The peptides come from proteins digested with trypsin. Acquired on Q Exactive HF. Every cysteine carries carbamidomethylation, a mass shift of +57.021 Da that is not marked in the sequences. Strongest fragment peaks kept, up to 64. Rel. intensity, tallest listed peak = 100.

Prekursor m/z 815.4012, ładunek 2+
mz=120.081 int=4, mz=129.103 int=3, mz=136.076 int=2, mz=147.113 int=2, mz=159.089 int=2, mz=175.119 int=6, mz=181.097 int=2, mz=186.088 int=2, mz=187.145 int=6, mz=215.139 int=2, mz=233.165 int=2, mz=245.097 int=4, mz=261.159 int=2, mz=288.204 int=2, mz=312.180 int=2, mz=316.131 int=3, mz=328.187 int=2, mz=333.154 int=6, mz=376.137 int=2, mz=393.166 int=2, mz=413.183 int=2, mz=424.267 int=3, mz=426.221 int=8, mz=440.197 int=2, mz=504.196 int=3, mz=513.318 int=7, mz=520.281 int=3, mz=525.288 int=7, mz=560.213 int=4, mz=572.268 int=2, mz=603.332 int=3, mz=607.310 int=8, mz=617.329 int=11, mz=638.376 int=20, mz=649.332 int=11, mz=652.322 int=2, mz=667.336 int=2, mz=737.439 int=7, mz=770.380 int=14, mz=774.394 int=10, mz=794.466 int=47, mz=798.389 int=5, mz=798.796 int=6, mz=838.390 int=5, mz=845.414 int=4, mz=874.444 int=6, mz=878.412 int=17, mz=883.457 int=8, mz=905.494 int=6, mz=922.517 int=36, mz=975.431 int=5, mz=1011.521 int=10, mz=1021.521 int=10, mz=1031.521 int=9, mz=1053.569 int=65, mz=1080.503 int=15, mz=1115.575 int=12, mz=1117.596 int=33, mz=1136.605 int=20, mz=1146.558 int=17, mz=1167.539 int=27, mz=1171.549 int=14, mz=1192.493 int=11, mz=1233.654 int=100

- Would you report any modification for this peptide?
  Yes, report oxidation on M5.

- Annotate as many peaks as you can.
  - y1, 175.119
- y2, 312.180
- y3, 426.221
- y4, 525.288
- y5, 638.376
- y6, 737.439
- y7, 794.466
- y8, 922.517
- y9, 1053.569
- y11^2, 649.332
- b2, 186.088
- b3, 333.154
- y8-NH3, 905.494
- y10-CH4SO, 1136.605
- y11-CH4SO, 1233.654
- y11-CH4SO^2, 617.329
- b3-NH3, 316.131
- b4-NH3, 413.183
- b5-NH3, 560.213
- internal PM[Oxidation]M, 376.137
- internal PM[Oxidation]MQ, 504.196
- immonium F, 120.081

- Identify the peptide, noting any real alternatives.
  1. QGFPM[Oxidation]MQGVLVNHR | probable
Probably mixed in: TIDGSM[Oxidation]QLYSMELK, 2+, precursor 816.39. Ions: y1 147.113, b2 215.139, y4 520.281, y5 607.310, y6 770.380, y7 883.457, y8 1011.521